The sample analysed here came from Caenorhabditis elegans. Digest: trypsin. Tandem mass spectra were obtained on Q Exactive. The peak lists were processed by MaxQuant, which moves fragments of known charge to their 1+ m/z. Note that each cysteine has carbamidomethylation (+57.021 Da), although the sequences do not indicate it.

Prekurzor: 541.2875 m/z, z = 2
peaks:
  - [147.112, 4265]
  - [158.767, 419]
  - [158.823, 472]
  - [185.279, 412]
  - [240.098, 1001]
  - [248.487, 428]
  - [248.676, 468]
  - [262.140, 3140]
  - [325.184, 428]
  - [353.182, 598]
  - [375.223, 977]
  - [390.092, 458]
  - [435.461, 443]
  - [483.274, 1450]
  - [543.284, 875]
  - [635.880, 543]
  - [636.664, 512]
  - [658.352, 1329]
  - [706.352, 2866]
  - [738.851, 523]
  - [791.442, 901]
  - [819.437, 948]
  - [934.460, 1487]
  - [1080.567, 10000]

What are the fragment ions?
147.112 y1; 658.352 y5; 240.098 b2; 375.223 y3; 353.182 b3; 325.184 a3

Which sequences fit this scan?
  [-17.0265]-QQLAPWVEK | very strong, 99%

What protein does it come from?
Replication factor C subunit 2 (rfc-2, O44175), residues 7 to 15.

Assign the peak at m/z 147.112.
It is y1 at m/z 147.112: the last residue (K), charge 1+.